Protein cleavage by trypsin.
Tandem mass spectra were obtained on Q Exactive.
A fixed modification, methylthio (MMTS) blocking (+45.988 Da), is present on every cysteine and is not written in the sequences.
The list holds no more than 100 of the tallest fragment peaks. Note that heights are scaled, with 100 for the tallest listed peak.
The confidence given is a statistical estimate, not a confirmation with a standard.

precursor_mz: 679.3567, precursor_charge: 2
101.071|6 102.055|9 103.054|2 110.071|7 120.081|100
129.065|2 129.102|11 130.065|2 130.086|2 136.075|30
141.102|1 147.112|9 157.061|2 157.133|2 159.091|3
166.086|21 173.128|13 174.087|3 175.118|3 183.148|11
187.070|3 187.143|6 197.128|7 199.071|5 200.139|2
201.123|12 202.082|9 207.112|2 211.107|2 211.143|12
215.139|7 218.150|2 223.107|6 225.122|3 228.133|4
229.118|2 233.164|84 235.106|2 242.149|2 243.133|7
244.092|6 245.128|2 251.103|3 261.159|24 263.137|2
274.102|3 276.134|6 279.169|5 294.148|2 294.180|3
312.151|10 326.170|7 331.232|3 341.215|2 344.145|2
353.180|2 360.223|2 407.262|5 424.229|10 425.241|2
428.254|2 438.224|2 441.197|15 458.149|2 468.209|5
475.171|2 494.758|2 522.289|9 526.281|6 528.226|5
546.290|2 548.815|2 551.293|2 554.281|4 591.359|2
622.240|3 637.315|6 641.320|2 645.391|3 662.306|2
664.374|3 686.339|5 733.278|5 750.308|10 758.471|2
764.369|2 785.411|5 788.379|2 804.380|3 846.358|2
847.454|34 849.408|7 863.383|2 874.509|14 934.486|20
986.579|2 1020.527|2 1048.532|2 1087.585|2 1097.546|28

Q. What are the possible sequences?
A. FIYSPLDDLFK (confidence 99%)

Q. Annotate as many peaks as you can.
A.
| m/z | ion |
|---|---|
| 147.112 | y1 +K |
| 294.180 | y2 +F |
| 407.262 | y3 +L |
| 522.289 | y4 +D |
| 637.315 | y5 +D |
| 847.454 | y7 +PL |
| 934.486 | y8 +S |
| 1097.546 | y9 +Y |
| 261.159 | b2 +FI |
| 129.102 | y1-H2O |
| 130.086 | y1-NH3 |
| 233.164 | a2 |
| 183.148 | internal PL-CO |
| 201.123 | internal LD-CO |
| 211.143 | internal PL |
| 223.107 | internal YS-CO |
| 229.118 | internal LD |
| 251.103 | internal YS |
| 326.170 | internal PLD |
| 344.145 | internal LDD |
| 441.197 | internal PLDD |
| 554.281 | internal PLDDL |
| 120.081 | immonium F |
| 136.075 | immonium Y |